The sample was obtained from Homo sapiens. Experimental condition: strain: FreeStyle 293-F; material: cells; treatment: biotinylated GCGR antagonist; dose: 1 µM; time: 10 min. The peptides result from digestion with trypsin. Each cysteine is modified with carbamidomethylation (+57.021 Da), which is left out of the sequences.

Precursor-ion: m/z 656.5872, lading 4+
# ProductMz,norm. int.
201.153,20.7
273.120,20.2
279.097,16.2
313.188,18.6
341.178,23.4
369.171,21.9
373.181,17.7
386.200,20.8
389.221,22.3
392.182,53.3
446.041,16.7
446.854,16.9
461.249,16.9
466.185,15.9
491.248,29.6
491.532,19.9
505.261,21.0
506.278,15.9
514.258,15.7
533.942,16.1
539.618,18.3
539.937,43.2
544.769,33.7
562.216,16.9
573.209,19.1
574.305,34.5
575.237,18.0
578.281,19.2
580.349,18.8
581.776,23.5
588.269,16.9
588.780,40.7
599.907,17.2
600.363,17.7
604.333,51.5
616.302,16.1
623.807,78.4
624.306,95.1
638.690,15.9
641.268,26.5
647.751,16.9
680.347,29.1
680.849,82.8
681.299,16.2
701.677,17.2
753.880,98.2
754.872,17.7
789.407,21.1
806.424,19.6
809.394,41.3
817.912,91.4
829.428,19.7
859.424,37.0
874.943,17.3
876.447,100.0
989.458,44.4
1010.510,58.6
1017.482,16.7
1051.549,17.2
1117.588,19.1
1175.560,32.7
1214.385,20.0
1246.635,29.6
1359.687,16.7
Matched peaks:
int(SNA): 273.120
b(2): 279.097
int(AIQ): 313.188
int(IQF): 389.221
b(3): 392.182
b(4): 505.261
y(8) 2+: 544.769
b(5): 604.333
y(10) 2+: 623.807
y(10) 2+ 13C: 624.306
y(11) 2+: 680.347
y(12) 2+: 753.880
y(13)-NH3 2+: 809.394
y(13) 2+: 817.912
y(6): 829.428
b(8)-NH3: 859.424
b(8): 876.447
y(7): 989.458
y(17) 2+: 1010.510
b(10): 1117.588
y(9): 1175.560
b(11)-H2O: 1246.635
y(11): 1359.687
Peptide call: YDLLVSNAIQFLASVCERPHYK (0.99)
Calculated mass: 2622.3264 Da
Mass error: -2.6 ppm
Protein: Exportin-2 (CSE1L, P55060)
Protein positions: 310-331
Stretches of unproven order: Y1-D2, S6-A8, E17-K22